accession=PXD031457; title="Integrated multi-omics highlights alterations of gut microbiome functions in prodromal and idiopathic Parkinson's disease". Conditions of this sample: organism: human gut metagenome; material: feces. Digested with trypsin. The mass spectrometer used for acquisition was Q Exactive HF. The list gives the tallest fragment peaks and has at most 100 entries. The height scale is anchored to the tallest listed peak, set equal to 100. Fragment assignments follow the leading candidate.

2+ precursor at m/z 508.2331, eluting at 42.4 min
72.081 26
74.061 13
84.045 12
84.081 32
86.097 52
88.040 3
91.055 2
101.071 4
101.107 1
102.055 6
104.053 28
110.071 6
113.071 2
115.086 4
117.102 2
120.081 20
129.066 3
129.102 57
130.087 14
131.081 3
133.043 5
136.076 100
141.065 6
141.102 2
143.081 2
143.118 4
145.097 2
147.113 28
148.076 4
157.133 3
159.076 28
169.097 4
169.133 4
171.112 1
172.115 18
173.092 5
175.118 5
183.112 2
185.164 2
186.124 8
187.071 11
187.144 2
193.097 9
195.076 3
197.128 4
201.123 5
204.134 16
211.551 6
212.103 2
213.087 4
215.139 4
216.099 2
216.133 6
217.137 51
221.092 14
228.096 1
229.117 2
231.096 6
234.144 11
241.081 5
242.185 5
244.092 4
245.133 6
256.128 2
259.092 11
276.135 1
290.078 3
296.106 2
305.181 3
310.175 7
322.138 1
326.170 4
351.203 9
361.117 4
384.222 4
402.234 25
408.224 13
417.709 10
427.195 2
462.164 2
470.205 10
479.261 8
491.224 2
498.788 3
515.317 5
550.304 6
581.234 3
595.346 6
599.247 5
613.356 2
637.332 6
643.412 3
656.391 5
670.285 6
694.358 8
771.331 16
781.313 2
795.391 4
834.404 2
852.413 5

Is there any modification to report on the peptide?
Yes. Modification list: carbamidomethylation on C6.

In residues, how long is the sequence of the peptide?
It has 8 residues.

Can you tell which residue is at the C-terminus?
It is lysine (K).

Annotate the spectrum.
74.061 → imm(T)
84.045 → imm(E-18)
84.081 → imm(K-17)
86.097 → imm(L/I)
101.107 → imm(K)
102.055 → imm(E)
104.053 → imm(M)
129.102 → y1-18
130.087 → y1-17
133.043 → imm(C(cam))
136.076 → imm(Y)
147.113 → y1
217.137 → a2
245.133 → b2
310.175 → y2
361.117 → int AEC(cam)
462.164 → int TAEC(cam)
470.205 → y3
581.234 → y4-18
599.247 → y4
670.285 → y5
771.331 → y6

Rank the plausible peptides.
MLTAEC(cam)YK - high

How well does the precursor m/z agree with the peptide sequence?
The computed m/z is 508.2330; the error is therefore +0.2 ppm.

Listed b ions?
b2.

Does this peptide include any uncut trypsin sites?
None were missed.